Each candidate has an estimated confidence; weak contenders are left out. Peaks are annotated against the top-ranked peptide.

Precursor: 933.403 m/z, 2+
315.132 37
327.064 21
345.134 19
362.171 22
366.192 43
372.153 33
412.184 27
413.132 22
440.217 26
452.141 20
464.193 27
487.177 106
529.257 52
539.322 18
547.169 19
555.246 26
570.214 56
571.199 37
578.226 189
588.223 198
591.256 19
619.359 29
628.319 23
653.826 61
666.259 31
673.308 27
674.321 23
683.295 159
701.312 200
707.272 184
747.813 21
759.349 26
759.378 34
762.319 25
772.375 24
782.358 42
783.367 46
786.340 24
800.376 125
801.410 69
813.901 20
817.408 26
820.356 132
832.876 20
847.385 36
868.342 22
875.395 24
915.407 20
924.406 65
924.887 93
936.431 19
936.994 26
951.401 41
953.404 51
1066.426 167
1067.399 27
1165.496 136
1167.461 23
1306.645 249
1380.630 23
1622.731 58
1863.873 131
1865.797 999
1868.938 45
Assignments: 464.193 y_3+ +C(+57.02)ER; 578.226 y_4+ +N; 707.272 y_5+ +E; 820.356 y_6+ +L; 951.401 y_7+ +M; 1066.426 y_8+ +D; 1165.496 y_9+ +V; 1622.731 y_13+; 847.385 y_14++ +A; 372.153 b_4+; 487.177 b_5+ +D; 588.223 b_6+ +T; 701.312 b_7+ +I; 800.376 b_8+ +V; 915.407 b_9+ +D; 570.214 b_6-H2O+; 571.199 b_6-NH3+; 683.295 b_7-H2O+; 782.358 b_8-H2O+; 783.367 b_8-NH3+; 924.406 p-H2O++; 924.887 p-NH3++; 1865.797 p+; 315.132 int. DAQ
Possible sequences:
- GDAQDTIVDMLENC(+57.02)ER [0.99]
Modified residues: carbamidomethylation on C14 | Molecular formula: C73H120N22O31S2 | Explained intensity: 69% | Bond coverage: 12 of 15 | Organism: Akkermansia muciniphila | Measured neutral mass: 1864.791 Da | Termini: one end was not made by the enzyme | Order not shown by the fragments: G1-D2, C14-R16

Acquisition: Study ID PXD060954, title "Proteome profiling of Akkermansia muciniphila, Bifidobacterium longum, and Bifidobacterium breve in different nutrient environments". Biological source: Akkermansia muciniphila ATCC BAA-835. Sample details: strain: ATCC BAA-835; treatment: monoculture; medium: BHI base medium; material: cell pellet; time: 24 h. Protease: trypsin. Run on timsTOF Pro.